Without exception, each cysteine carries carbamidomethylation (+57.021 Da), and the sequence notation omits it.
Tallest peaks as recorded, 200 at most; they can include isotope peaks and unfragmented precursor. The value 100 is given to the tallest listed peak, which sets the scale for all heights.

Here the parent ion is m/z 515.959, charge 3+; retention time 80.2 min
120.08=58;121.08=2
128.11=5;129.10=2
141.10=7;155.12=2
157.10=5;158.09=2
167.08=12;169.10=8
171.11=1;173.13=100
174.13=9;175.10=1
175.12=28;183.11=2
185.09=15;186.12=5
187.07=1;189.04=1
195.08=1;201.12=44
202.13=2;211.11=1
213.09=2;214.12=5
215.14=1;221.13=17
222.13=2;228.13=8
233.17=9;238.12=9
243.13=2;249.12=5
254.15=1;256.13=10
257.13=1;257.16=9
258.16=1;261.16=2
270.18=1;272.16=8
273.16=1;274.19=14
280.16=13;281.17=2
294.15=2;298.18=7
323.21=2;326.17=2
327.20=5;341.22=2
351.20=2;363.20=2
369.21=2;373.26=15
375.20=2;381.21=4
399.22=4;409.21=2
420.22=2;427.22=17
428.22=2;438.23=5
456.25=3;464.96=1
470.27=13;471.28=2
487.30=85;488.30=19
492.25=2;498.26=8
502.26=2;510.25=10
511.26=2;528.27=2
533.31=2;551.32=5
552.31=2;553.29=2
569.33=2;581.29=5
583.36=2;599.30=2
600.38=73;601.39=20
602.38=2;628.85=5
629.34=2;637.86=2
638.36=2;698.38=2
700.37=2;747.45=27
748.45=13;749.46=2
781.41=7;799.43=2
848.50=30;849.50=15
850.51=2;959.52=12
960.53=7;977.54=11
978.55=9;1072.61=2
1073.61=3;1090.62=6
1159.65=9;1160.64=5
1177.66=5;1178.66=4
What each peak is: 120.08 imm F; 121.08 imm F iso1; 141.10 internal AP-CO; 157.10 internal PS-CO; 158.09 y1-NH3; 167.08 internal PS-H2O; 169.10 internal AP; 171.11 internal VA; 173.13 a2; 174.13 a2 iso1; 175.12 y1; 183.11 b2-H2O; 185.09 internal PS; 186.12 internal NV-CO; 201.12 b2; 202.13 b2 iso1; 214.12 internal NV; 215.14 internal LE-CO; 221.13 internal TF-CO; 222.13 internal TF-CO iso1; 228.13 internal LN; 233.17 internal FL-CO; 238.12 internal APS-H2O; 243.13 internal LE; 249.12 internal TF; 254.15 b3-H2O; 256.13 internal APS; 257.13 internal APS iso1; 257.16 y2-NH3; 258.16 y2-NH3 iso1; 261.16 internal FL; 272.16 b3; 273.16 b3 iso1; 274.19 y2; 280.16 internal PSL-H2O; 281.17 internal PSL-H2O iso1; 298.18 internal PSL; 327.20 internal LNV; 341.22 a4; 351.20 b4-H2O; 369.21 b4; 373.26 y3; 375.20 internal FLN; 427.22 internal PSLE; 428.22 internal PSLE iso1; 438.23 b5-H2O; 456.25 b5; 470.27 y4-NH3; 471.28 y4-NH3 iso1; 487.30 y4; 488.30 y4 iso1; 528.27 internal PSLET; 551.32 b6-H2O; 569.33 b6; 583.36 y5-NH3; 600.38 y5; 601.39 y5 iso1; 602.38 y5 iso2; 628.85 y11-H2O(2+); 629.34 y11-NH3(2+); 637.86 y11(2+); 638.36 y11(2+) iso1; 698.38 b7; 747.45 y6; 748.45 y6 iso1; 749.46 y6 iso2; 781.41 b8-H2O; 799.43 b8; 848.50 y7; 849.50 y7 iso1; 850.51 y7 iso2; 977.54 y8; 978.55 y8 iso1; 1072.61 y9-H2O; 1073.61 y9-H2O iso1; 1090.62 y9; 1159.65 y10-H2O; 1160.64 y10-NH3; 1177.66 y10; 1178.66 y10 iso1
Top hit: TVAPSLETFLNVVR - very strong, 99%
Modified residues: none | Chemical formula: C70H116N18O21 | Monoisotopic mass: 1544.8562 Da | Species: Mycobacterium tuberculosis | Observed mass: 1544.855 Da

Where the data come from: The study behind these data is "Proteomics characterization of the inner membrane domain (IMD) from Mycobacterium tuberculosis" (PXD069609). Sample: Mycobacterium tuberculosis TBR27. Experimental condition: material: inner membrane domain fraction; medium: Middlebrook 7H9 with OADC. Proteins were subjected to digestion with trypsin. Spectrometer: Q Exactive.